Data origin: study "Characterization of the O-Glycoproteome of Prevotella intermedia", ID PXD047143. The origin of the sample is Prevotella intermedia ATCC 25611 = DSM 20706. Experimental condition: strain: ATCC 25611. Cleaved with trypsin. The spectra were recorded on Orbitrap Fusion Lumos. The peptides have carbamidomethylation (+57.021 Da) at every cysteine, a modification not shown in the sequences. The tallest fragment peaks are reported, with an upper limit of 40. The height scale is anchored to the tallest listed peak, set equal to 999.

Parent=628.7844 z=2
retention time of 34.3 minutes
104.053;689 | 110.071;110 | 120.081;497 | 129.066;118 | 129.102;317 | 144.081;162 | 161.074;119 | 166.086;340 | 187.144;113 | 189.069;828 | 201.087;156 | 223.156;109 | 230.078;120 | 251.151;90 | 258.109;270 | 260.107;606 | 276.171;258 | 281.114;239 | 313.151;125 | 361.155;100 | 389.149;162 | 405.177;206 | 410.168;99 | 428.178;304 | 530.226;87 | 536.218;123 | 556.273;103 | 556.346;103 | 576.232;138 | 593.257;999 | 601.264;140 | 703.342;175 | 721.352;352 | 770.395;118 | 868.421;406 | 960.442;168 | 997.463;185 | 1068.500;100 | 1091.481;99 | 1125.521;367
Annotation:
166.086 → y(1) +F
281.114 → y(2) +D
593.257 → y(5) +PTN
721.352 → y(6) +K
868.421 → y(7) +F
997.463 → y(8) +E
1068.500 → y(9) +A
1125.521 → y(10) +G
189.069 → b(2) +MG
260.107 → b(3) +A
389.149 → b(4) +E
536.218 → b(5) +F
1091.481 → b(10)
576.232 → y(5)-NH3
703.342 → y(6)-H2O
161.074 → a(2)
361.155 → a(4)
129.066 → int. GA
201.087 → int. AE
230.078 → int. ND
258.109 → int. GAE
276.171 → int. FK
313.151 → int. PTN
405.177 → int. GAEF
428.178 → int. PTND
104.053 → imm M
120.081 → imm F
First choice: MGAEFKPTNDF
Posterior probability: 99%
Formula: C56H81N13O18S
Intensity explained: 82%
Bonds covered: 8 of 10
Taxon: Prevotella intermedia
Specificity: one end was not made by the enzyme